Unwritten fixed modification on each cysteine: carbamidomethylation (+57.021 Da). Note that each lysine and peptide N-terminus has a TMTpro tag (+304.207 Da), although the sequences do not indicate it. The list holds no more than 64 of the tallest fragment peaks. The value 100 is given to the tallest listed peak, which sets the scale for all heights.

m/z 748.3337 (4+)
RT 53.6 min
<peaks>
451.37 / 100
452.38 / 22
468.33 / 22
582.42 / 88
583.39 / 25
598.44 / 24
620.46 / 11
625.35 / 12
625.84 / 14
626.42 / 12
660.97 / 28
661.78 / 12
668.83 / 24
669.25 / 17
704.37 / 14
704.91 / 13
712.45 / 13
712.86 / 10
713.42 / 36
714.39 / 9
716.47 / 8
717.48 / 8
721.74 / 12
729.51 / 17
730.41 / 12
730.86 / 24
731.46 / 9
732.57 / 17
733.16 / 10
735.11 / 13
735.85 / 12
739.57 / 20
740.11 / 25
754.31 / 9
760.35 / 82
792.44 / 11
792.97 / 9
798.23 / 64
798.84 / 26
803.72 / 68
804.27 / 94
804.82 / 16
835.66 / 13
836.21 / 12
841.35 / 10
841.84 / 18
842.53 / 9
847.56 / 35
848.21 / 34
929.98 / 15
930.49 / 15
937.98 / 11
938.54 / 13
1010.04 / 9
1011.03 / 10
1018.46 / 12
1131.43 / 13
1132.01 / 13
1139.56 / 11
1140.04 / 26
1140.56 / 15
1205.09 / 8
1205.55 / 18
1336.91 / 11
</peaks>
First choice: QHMDSSTSAASSSNYCN[+0.9840]QM[+15.9949]MK
Confidence in the match: 0.65
Competing matches: QHMDSSTSAASSSNYCNQ[+0.9840]M[+15.9949]MK [0.20]; QHMDSSTSAASSSN[+0.9840]YCNQM[+15.9949]MK [0.10]; QHMDSSTSAASSSNYCNQ[+0.9840]MM[+15.9949]K [0.05]
Protein's organism: Bos taurus | Precursor neutral mass: 2989.306 Da
Interpreted peaks for the leading candidate: 451.37 [y1], 582.42 [y2], 583.39 [y2 13C], 625.35 [b9++], 660.97 [b10++], 704.37 [b11++], 712.45 [y3-NH3], 729.51 [y3], 792.44 [y10++], 836.21 [y11++], 848.21 [b14++], 929.98 [b15++], 1010.04 [b16++], 1131.43 [b18++], 1205.09 [b19++]

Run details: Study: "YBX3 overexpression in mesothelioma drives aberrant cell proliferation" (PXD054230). The sample was prepared from Homo sapiens. Sample conditions: material: cultured cells; extract: OOPS interface (RNA-bound proteins); mixed conditions: mesothelioma patient-derived cell lines 7T, 8T, 13T and healthy primary control cells. Proteolysis was carried out with trypsin. MS/MS on Orbitrap Fusion Lumos, fragmentation by CID. Low-resolution MS/MS; allow 0.5 m/z on fragment masses.